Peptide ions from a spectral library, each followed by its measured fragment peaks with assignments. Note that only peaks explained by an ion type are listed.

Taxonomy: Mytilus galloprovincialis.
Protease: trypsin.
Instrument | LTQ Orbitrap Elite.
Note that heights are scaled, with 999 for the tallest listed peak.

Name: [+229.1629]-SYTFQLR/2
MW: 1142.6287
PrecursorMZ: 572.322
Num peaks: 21
101.07 66 Q immonium
112.09 45 R-NH3 immonium
120.08 359 F immonium
136.08 208 Y immonium
158.09 171 y1-NH3+
175.12 426 y1+
230.17 999 whole tag
271.18 62 y2-NH3+
288.20 47 y2+
317.20 142 b1+
452.27 70 a2+
480.26 178 b2+
553.32 59 a3+
563.30 110 b3-H2O+
581.31 406 b3+
664.37 60 y5+
700.39 97 a4+
728.38 127 b4+
827.43 91 y6+
856.44 81 b5+
1143.63 147 p+
How sure: 98%

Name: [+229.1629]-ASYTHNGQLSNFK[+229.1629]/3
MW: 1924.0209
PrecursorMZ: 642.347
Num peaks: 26
101.07 45 Q immonium
110.07 999 H immonium
136.08 60 Y immonium
230.17 776 whole tag
252.11 70 int(HN)
273.21 83 a1+
300.13 45 int(NGQ)
301.21 116 b1+
309.13 79 int(HNG)
376.28 423 y1+
388.24 198 b2+
395.21 65 b5++
523.31 236 a3+
523.34 170 y2+
551.30 490 b3+
624.35 243 a4+
634.34 175 b4-H2O+
637.39 125 y3+
652.35 967 b4+
724.42 395 y4+
761.41 52 a5+
789.41 68 b5+
837.50 63 y5+
903.45 200 b6+
960.47 189 b7+
1022.57 48 y7+
How sure: 99%

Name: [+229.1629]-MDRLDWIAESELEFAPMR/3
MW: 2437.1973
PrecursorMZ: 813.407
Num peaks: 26
120.08 517 F immonium
175.12 349 y1+
201.09 73 int(AE)
217.08 95 int(ES)
230.17 244 whole tag
243.13 108 int(EL)
289.13 185 y2-NH3+
361.21 107 b1+
386.19 464 y3-NH3+
403.21 318 y3+
457.22 119 y4-NH3+
474.25 143 y4+
476.24 116 b2+
615.31 251 b3-NH3+
621.32 290 y5+
680.35 93 b9++
750.36 168 y6+
843.42 729 b5-NH3+
860.45 999 b5+
863.44 273 y7+
992.49 84 y8+
1029.50 89 b6-NH3+
1079.52 380 y9+
1279.60 633 y11+
1575.77 269 b11+
1578.76 270 y13+
How sure: 99%